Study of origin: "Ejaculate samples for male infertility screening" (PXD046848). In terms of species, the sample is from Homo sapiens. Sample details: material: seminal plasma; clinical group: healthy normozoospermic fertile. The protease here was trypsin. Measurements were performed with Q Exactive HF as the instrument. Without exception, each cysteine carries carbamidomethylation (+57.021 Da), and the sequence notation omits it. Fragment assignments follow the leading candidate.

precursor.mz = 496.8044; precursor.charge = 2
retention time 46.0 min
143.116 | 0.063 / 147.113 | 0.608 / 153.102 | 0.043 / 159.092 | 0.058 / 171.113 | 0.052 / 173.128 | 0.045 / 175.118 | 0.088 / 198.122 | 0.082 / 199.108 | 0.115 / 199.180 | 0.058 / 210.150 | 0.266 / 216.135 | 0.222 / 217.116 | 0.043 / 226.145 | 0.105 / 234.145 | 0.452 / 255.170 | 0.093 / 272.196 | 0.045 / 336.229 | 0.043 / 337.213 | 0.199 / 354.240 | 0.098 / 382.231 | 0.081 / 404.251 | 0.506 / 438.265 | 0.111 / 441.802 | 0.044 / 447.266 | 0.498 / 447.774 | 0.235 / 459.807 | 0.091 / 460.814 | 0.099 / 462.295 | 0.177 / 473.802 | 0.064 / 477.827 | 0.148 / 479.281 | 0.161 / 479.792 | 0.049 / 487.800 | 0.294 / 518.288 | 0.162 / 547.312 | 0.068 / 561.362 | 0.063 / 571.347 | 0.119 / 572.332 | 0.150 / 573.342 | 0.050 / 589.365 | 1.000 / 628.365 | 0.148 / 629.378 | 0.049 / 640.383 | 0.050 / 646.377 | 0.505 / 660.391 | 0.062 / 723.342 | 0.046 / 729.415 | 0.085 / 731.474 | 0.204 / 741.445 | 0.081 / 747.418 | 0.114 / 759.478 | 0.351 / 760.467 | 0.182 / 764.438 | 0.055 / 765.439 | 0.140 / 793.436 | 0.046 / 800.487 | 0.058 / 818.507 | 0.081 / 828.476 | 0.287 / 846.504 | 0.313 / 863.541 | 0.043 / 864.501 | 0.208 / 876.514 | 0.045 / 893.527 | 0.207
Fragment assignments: 147.113 [y1], 171.113 [internal-AV], 216.135 [y2-H2O], 217.116 [y2-NH3], 234.145 [y2], 404.251 [y4], 487.800 [precursor-H2O(2+)], 561.362 [a4], 571.347 [b4-H2O], 572.332 [b4-NH3], 589.365 [b4], 660.391 [b5], 731.474 [a6], 741.445 [b6-H2O], 759.478 [b6], 818.507 [a7], 828.476 [b7-H2O], 846.504 [b7]
Best hit: YLRRAVSK, likely
Precursor neutral mass: 991.594 Da